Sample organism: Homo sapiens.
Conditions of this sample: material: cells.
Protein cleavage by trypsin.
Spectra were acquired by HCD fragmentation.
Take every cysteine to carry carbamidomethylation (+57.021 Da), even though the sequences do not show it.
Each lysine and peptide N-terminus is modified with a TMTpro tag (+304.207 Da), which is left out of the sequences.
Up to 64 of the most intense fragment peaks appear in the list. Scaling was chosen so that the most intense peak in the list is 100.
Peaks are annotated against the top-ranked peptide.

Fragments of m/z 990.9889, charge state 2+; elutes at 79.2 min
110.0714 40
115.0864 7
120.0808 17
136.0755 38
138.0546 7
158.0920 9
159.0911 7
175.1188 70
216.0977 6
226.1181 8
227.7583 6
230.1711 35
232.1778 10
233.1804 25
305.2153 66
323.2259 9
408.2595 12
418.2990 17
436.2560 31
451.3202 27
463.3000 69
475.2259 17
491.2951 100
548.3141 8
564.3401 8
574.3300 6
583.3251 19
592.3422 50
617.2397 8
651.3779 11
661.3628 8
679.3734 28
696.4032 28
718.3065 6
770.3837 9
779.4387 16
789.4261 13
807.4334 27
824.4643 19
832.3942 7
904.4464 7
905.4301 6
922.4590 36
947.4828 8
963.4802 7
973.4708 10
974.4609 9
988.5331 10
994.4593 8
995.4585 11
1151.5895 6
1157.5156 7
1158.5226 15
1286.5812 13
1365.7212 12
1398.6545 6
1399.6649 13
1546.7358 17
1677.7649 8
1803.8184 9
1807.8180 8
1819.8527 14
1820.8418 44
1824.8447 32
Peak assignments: 175.1188 y1 +R, 475.2259 y4 +QGD, 718.3065 y6 +NE, 994.4593 y8 +YL, 1157.5156 y9 +Y, 1398.6545 y11 +LQ, 436.2560 b1 +M, 583.3251 b2 +F, 696.4032 b3 +L, 824.4643 b4 +Q, 158.0920 y1-NH3, 807.4334 b4-NH3, 408.2595 a1, 120.0808 imm(F), 136.0755 imm(Y), 305.2153 tag ion
Candidate: MFLQYYLNEQGDR (probable)
Precursor error: -5.2 ppm; Taxon: Homo sapiens; Neutral mass: 1979.963 Da